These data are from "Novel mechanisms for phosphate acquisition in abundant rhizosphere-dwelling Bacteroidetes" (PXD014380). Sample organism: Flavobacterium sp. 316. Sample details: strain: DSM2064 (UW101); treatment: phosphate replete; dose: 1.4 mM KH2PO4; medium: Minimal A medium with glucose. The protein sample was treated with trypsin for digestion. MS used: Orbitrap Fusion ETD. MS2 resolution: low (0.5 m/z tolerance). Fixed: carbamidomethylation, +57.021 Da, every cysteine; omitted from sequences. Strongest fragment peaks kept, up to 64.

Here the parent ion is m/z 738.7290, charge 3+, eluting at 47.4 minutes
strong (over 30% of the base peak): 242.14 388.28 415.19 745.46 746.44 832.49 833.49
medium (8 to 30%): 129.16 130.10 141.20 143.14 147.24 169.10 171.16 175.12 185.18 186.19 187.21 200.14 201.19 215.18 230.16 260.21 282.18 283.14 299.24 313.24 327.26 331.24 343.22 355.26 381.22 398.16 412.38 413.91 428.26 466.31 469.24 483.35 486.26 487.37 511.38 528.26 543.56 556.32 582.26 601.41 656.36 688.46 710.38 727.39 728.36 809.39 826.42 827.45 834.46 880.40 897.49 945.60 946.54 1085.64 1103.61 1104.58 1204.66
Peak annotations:
y1 +K: 147.24
y2 +L: 260.21
y3 +A: 331.24
y4 +G: 388.28
y5 +V: 487.37
y6 +N: 601.41
y7 +S: 688.46
y8 +G: 745.46
y9 +S: 832.49
y10 +L: 945.60
y12 +GT: 1103.61
y13 +T: 1204.66
b2 +AN: 186.19
b4 +ND: 415.19
b5 +I: 528.26
b6 +Q: 656.36
b7 +A: 727.39
b8 +V: 826.42
b9 +A: 897.49
b11++ +LT: 556.32
y1-H2O: 129.16
y2-H2O: 242.14
y3-H2O: 313.24
y12-H2O: 1085.64
b2-NH3: 169.10
b3-H2O: 282.18
b3-NH3: 283.14
b4-NH3: 398.16
b7-NH3: 710.38
b8-NH3: 809.39
b7 M+1: 728.36
y8 M+1: 746.44
y9 M+1: 833.49
y10 M+1: 946.54
y12 M+1: 1104.58
Putative peptide: ANNDIQAVALTGTLSGSNVGALK
Confidence in the match: 99%
Modified residues: none; Molecular formula: C93H160N28O34; Calculated mass: 2213.1652 Da; Bond coverage: 19 of 22; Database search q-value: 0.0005; Precursor neutral mass: 2213.165 Da; Order taken from the database: A1-N2, N3-D4, G12-T13